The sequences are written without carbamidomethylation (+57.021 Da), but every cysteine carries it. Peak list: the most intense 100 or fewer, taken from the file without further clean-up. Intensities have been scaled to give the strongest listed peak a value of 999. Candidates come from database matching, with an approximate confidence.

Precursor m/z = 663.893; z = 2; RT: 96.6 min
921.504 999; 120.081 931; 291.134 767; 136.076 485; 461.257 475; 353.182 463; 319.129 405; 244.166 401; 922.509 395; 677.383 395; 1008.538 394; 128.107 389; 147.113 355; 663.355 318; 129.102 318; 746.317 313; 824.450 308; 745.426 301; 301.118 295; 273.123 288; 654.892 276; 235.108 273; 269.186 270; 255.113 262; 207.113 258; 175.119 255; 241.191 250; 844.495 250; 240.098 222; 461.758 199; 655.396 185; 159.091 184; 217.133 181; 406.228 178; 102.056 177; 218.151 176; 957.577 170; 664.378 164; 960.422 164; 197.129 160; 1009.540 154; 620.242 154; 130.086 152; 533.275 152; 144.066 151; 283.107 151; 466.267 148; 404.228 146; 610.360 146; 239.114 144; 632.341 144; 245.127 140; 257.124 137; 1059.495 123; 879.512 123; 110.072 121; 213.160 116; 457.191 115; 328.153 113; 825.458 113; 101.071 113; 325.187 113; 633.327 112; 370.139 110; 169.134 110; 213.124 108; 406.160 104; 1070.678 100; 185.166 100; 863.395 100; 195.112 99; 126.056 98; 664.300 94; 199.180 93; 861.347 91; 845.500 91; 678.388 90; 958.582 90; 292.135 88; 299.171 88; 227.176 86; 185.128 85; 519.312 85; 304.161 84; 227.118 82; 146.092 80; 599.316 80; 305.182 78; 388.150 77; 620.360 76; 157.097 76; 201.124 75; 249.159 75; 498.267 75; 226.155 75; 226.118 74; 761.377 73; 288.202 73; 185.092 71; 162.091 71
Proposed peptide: QQLLVLVEWAK
Assignment confidence: confident
Alternatives: none close
PTMs: none | Chemical formula: C63H103N15O16 | Explained intensity: 23% | Bonds covered: 9 of 10 | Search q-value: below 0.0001 | Measured neutral mass: 1325.771 Da | Order not shown by the fragments: none
Peak identities: 353.182: b3-NH3, 147.113: y1, 129.102: y1-H2O, 745.426: y6, 654.892: prec-H2O++, 844.495: y7, 240.098: b2-NH3, 655.396: prec-H2O++ 13C, 159.091: Imm-W, 102.056: Imm-E, 218.151: y2, 957.577: y8, 130.086: y1-NH3, 533.275: y4, 466.267: b4-NH3, 404.228: y3, 239.114: b2-H2O, 632.341: y5, 257.124: b2, 101.071: a1, 845.500: y7 13C, 958.582: y8 13C, 201.124: y2-NH3

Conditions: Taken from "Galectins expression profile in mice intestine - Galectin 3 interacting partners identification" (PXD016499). Species sampled: Mus musculus. Sample details: strain: C57BL/6; material: jejunum enterocytes. Enzyme: trypsin. Ion dissociation was performed by HCD.